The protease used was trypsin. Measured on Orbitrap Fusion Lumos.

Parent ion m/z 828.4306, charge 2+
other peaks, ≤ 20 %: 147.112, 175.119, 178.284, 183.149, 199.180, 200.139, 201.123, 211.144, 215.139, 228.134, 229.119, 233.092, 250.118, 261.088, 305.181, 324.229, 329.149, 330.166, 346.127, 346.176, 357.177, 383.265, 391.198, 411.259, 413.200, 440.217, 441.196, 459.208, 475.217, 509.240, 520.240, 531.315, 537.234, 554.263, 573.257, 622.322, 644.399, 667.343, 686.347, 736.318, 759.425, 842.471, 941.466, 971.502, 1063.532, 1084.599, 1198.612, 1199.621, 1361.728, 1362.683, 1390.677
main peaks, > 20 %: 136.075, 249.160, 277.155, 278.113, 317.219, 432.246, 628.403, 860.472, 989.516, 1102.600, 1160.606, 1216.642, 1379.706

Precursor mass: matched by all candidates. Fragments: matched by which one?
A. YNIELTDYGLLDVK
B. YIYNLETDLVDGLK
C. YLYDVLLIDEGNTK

(B)

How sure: 0.99
Ion assignments: 136.075 -> immonium Y, 147.112 -> y1, 200.139 -> internal-NL-CO, 201.123 -> internal-DL-CO, 228.134 -> internal-NL, 229.119 -> internal-DL, 249.160 -> a2, 250.118 -> internal-YN-CO, 277.155 -> b2, 278.113 -> internal-YN, 317.219 -> y3, 330.166 -> internal-TDL, 346.127 -> internal-ETD, 357.177 -> internal-NLE, 391.198 -> internal-IYN, 432.246 -> y4, 440.217 -> b3, 459.208 -> internal-LETD, 520.240 -> internal-YNLE, 531.315 -> y5, 537.234 -> b4-NH3, 554.263 -> b4, 644.399 -> y6, 667.343 -> b5, 759.425 -> y7, 860.472 -> y8, 971.502 -> y9-H2O, 989.516 -> y9, 1084.599 -> y10-H2O, 1102.600 -> y10, 1199.621 -> y11-NH3, 1216.642 -> y11, 1362.683 -> y12-NH3, 1379.706 -> y12